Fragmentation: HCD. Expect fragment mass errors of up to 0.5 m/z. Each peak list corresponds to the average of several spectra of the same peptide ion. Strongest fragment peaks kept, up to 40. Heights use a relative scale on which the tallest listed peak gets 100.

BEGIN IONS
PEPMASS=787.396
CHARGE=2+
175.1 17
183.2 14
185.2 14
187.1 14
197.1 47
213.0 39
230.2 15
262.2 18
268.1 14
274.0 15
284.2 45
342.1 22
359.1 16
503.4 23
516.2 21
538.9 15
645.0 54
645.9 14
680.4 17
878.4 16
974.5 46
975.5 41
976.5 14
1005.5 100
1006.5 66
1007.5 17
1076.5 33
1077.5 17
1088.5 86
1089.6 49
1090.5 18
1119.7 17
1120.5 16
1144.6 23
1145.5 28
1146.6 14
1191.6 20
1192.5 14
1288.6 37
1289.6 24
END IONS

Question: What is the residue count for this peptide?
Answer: A total of 14 residues.

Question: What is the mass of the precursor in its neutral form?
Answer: The m/z less the proton mass (1.00728), all multiplied by 2, is 1572.777 Da.

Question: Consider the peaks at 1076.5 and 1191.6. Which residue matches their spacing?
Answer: The spacing comes out at 115.1. That corresponds to aspartate (D), residue mass 115.0.

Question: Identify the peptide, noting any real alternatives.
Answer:
1. ITAPDAPYNDDILR - very strong

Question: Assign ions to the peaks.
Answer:
y1+	175.1
a2+	187.1
b2-H2O+	197.1
b3-H2O+	268.1
y8++	503.4
y4+	516.2
y9++	538.9
y11++	645.0
y12++	680.4
y8+	1005.5
y8+ M+1	1006.5
y9+	1076.5
y9+ M+1	1077.5
a11+	1145.5
y10+	1191.6
y10+ M+1	1192.5
y11+	1288.6
y11+ M+1	1289.6

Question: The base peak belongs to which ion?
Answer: m/z 1005.5 is assigned as y8+, that is, the last 8 residues (PYNDDILR), charge 1+.

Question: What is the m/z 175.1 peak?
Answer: At m/z 175.1 the ion is y1+, which denotes the last residue (R), charge 1+.

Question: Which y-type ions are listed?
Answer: y1, y4, y8, y9, y10, y11 and y12.